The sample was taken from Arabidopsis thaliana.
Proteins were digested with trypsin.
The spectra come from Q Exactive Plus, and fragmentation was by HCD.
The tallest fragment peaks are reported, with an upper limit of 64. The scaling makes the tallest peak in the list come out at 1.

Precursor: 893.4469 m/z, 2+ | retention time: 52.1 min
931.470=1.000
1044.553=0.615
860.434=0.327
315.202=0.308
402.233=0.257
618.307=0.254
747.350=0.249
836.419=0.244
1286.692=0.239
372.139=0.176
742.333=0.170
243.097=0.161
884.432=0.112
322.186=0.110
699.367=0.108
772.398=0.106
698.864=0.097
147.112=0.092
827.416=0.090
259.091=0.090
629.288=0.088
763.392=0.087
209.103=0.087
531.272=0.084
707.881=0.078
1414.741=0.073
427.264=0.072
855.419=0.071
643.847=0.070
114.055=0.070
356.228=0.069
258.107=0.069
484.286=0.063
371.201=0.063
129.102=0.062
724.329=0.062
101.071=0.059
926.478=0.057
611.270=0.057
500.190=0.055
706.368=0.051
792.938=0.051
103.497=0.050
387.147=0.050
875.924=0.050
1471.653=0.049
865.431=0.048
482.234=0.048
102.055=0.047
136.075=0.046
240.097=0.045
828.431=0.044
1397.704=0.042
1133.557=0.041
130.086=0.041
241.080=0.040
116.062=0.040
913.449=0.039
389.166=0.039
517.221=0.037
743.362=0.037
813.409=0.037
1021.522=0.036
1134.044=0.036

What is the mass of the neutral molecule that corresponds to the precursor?
The expression (m/z − 1.00728) × 2 evaluates to 1784.879 Da.

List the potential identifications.
(+42.01)-AEEQK(+114.04)IALESESPAK, probability 99%

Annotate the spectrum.
mz,ion
147.112,y(1)
315.202,y(3)
402.233,y(4)
531.272,y(5)
618.307,y(6)
747.350,y(7)
860.434,y(8)
931.470,y(9)
1044.553,y(10)
1286.692,y(11)
643.847,y(11)++
1414.741,y(12)
707.881,y(12)++
772.398,y(13)++
114.055,b(1)
243.097,b(2)
372.139,b(3)
742.333,b(5)
855.419,b(6)
129.102,y(1)-H2O
130.086,y(1)-NH3
699.367,y(12)-NH3++
763.392,y(13)-H2O++
724.329,b(5)-H2O
1021.522,b(8)-H2O
884.432,p-H2O++
240.097,EQ-H2O internal
241.080,EE-H2O internal
258.107,EQ internal
259.091,EE internal
356.228,K(+114.04)I internal
371.201,QK(+114.04) internal
387.147,EEQ internal
427.264,K(+114.04)IA internal
484.286,QK(+114.04)I internal
629.288,EEQK(+114.04) internal
101.071,Q immonium
102.055,E immonium

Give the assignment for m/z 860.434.
The peak at m/z 860.434 is the ion y(8), which here means the last 8 residues (LESESPAK), charge 1+.